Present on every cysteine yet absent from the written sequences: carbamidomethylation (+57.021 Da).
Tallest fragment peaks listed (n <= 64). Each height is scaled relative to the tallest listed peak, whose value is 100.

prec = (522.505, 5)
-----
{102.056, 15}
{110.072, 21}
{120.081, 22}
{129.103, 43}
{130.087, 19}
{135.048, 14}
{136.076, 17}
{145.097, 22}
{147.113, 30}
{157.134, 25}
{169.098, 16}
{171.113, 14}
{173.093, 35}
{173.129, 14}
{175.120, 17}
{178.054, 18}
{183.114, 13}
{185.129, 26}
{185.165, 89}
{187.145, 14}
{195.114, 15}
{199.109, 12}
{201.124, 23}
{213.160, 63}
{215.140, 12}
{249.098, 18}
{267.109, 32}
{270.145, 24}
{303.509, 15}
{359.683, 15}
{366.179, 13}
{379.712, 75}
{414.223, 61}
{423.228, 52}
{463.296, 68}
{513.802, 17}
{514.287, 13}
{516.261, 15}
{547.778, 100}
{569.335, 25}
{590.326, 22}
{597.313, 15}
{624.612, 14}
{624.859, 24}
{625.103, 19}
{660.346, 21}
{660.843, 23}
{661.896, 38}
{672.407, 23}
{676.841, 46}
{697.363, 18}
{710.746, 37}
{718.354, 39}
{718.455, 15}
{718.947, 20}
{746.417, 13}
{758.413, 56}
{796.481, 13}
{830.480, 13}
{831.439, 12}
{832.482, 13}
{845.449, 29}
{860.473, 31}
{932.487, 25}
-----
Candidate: LVEHPAVAEAGVIGKPDPLRGEIIK
Assignment confidence: 90%
Alternative assignments: none close
Formula: C118H198N32O34; Calculated monoisotopic mass: 2607.4748 Da; Intensity explained: 33%; Cleavages seen: 10 of 24; Neutral mass: 2607.489 Da
Assigned peaks:
| m/z | ion |
|---|---|
| 147.113 | y1 |
| 187.145 | y3++ |
| 463.296 | y8++ |
| 569.335 | y10++ |
| 661.896 | y12++ |
| 796.481 | y15++ |
| 710.746 | y21+++ |
| 832.482 | y24+++ |
| 213.160 | b2 |
| 746.417 | b7 |
| 129.103 | y1-H2O |
| 130.087 | y1-NH3 |
| 185.165 | a2 |
| 366.179 | internal-VEH |
| 423.228 | internal-PDPL |
| 102.056 | imm(E) |
| 110.072 | imm(H) |
Probable second peptide in the scan: LSSPATLNSR, charge 2, m/z 523.29; its peaks: y1 175.120, b2 201.124, y5 590.326, y7 758.413, y8 845.449, y9 932.487

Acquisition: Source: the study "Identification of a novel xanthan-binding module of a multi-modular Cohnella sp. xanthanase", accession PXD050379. The origin of the sample is Cohnella sp. Culture supernatants in LDS buffer, short NuPAGE run, in-gel trypsin digestion; nanoLC C18 110 min gradient on Q Exactive HF-X, positive DDA HCD; MaxQuant LFQ. The sample: strain: 56 VKM B-36720; genome: JAZDQE000000000; material: culture supernatant (secretome); extract: in-gel tryptic digest. Proteins were proteolysed with trypsin. Fragmentation by HCD.